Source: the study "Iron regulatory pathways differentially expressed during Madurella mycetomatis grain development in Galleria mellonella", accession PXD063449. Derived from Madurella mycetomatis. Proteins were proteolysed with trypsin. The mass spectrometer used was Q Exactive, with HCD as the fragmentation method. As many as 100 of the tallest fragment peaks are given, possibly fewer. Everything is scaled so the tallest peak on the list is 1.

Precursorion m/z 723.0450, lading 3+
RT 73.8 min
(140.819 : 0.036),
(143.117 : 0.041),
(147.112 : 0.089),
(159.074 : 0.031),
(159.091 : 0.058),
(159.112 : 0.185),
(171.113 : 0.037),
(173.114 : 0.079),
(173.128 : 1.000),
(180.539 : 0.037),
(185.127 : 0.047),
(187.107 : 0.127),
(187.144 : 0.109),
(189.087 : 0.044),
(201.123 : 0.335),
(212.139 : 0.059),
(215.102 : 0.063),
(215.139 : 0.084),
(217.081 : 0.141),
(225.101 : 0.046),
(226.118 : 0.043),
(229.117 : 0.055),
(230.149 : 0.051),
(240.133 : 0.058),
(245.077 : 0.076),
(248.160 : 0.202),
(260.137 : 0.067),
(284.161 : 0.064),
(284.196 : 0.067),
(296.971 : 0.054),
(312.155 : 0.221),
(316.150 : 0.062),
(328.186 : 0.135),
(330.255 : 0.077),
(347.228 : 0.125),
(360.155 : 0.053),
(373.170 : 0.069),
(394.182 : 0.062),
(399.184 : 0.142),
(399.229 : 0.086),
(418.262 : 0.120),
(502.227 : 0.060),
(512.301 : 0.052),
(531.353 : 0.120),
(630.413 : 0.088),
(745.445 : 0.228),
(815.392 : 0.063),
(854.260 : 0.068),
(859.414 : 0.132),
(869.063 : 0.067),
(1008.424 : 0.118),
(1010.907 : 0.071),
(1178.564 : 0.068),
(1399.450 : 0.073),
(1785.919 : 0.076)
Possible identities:
  SIDTIFEKDEMIDVIAVTK - 0.99
Modifications: none | Molecular formula: C96H159N21O33S | Calculated monoisotopic mass: 2166.1130 Da | Precursor error: +0.1 ppm | Matched intensity: 65% | Cleavages seen: 10 of 18 | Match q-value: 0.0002 | Source protein: Large ribosomal subunit protein uL3 (MMYC01_200726, A0A175WGT8) | Position in protein: 205-223 | Precursor neutral mass: 2166.113 Da
Interpreted peaks: 147.112 is y1; 248.160 is y2; 347.228 is y3; 418.262 is y4; 531.353 is y5; 630.413 is y6; 745.445 is y7; 201.123 is b2; 316.150 is b3; 1178.564 is b10; 230.149 is y2-18; 399.184 is b4-18; 173.128 is a2; 143.117 is AV-28 internal; 171.113 is AV internal; 185.127 is IA internal; 187.107 is DV-28 internal; 187.144 is TI-28 internal; 189.087 is DT-28 internal; 215.102 is DV internal; 215.139 is TI internal; 217.081 is DT internal; 229.117 is ID internal; 245.077 is DE internal; 284.196 is VIA internal; 328.186 is IDV internal; 360.155 is MID internal; 373.170 is EKD internal